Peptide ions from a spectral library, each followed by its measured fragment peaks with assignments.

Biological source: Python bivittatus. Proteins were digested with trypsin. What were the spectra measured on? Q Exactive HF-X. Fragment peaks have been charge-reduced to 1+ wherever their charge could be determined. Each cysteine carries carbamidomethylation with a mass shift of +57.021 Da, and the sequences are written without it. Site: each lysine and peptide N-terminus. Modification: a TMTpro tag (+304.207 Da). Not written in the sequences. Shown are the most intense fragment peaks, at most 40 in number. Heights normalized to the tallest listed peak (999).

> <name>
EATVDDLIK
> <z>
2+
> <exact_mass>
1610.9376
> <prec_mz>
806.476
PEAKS
120.081|28; 230.170|155; 232.177|30; 233.180|66; 305.214|107 whole tag; 323.225|41; 388.288|37; 406.262|35 a1; 418.298|39; 434.257|228 b1;
451.320|432 y1; 505.294|116 b2; 531.382|32; 564.404|140 y2; 588.331|27 b3-H2O; 606.342|132 b3; 677.488|200 y3; 678.450|29; 687.398|30 b4-H2O; 705.410|96 b4;
792.515|152 y4; 820.437|198 b5; 907.542|105 y5; 935.464|403 b6; 1006.610|56 y6; 1020.554|32 a7; 1048.548|263 b7; 1107.657|49 y7; 1133.637|24 a8; 1161.632|199 b8;
1178.698|67 y8; 1307.735|40; 1379.772|21; 1382.782|50; 1433.793|61; 1438.807|65; 1450.806|348; 1455.822|603; 1593.933|46; 1611.943|999 precursor
Confidence: very high, 99%

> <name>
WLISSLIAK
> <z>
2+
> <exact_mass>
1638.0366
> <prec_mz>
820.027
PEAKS
110.072|186; 120.081|96; 136.076|116; 175.119|58; 198.076|38; 230.170|155; 233.180|75; 235.119|40; 305.214|189 whole tag; 323.225|105;
335.135|70; 388.288|52; 451.320|477 y1; 463.299|149 a1; 491.294|348 b1; 522.357|370 y2; 579.378|48; 604.378|403 b2; 635.441|184 y3; 645.441|39;
717.461|274 b3; 748.525|73 y4; 804.493|83 b4; 835.557|143 y5; 873.513|82 b5-H2O; 891.526|134 b5; 922.588|292 y6; 955.379|46; 986.598|136 b6-H2O; 1004.609|161 b6;
1035.673|152 y7; 1117.692|206 b7; 1148.757|141 y8; 1188.734|115 b8; 1406.864|39; 1409.880|41; 1477.905|348; 1480.919|94; 1483.924|532; 1639.042|999 precursor
Confidence: very high, 99%

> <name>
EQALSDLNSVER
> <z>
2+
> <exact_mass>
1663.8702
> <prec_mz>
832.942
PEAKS
175.119|244 y1; 230.170|140; 233.180|78; 288.203|106; 305.214|116 whole tag; 362.235|177; 406.262|46 a1; 434.257|157 b1; 447.325|86; 475.320|246;
560.372|50; 562.316|86 b2; 576.367|204; 604.304|40 y5; 633.352|120 b3; 661.383|40; 677.415|157; 687.400|80; 689.415|79; 705.410|840;
717.389|496 y6; 722.436|512; 746.438|87 b4; 805.473|400; 818.458|175; 948.494|184 b6; 1032.531|67 y9; 1046.567|60; 1103.570|86 y10; 1214.602|50 y11-NH3;
1231.626|126 y11; 1378.743|57; 1435.715|54; 1486.716|133; 1490.731|179; 1504.740|699; 1508.755|999; 1533.737|88; 1646.861|79; 1836.885|58
Confidence: very high, 99%

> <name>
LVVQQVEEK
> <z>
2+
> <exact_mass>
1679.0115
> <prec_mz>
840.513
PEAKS
230.170|253; 233.180|99; 305.214|215 whole tag; 388.288|56; 390.304|147 a1; 418.299|506 b1; 451.320|301 y1; 489.372|53 a2; 508.342|86; 517.367|470 b2;
521.289|103; 580.363|145 y2; 616.435|307 b3; 663.364|66; 709.405|221 y3; 720.385|112; 734.437|328; 744.494|200 b4; 805.475|60; 808.474|163 y4;
833.469|160; 847.521|100; 872.552|214 b5; 919.505|51 y5-NH3; 936.531|113 y5; 946.553|172; 971.621|167 b6; 1047.565|76 y6-NH3; 1064.592|150 y6; 1100.663|114 b7;
1163.660|175 y7; 1229.708|75 b8; 1262.728|123 y8; 1375.810|50; 1450.853|58; 1506.880|86; 1518.879|362; 1524.900|742; 1662.995|61; 1680.018|999 precursor
Confidence: very high, 99%

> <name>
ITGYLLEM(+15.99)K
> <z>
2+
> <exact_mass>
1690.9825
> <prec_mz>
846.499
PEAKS
110.072|83; 230.170|265; 305.215|247 whole tag; 323.225|66; 376.288|88; 388.288|69; 390.304|167 a1; 396.071|97; 404.283|179; 418.299|371 b1;
451.320|319 y1; 467.108|91; 517.368|101; 519.346|92 b2; 522.357|59; 534.358|156 y2-CH4SO; 576.368|85 b3; 598.356|63 y2; 616.436|71; 663.400|117 y3-CH4SO;
711.438|104 a4; 739.432|218 b4; 776.485|114 y4-CH4SO; 852.516|235 b5; 889.568|81 y5-CH4SO; 944.571|54; 965.600|196 b6; 1076.664|64; 1094.643|196 b7; 1109.654|82 y7-CH4SO;
1210.702|153 y8-CH4SO; 1274.705|73 y8; 1398.829|71; 1453.851|57; 1471.871|904; 1531.959|79; 1535.861|225; 1627.992|999; 1691.985|416 precursor; 1692.094|204
Confidence: very high, 99%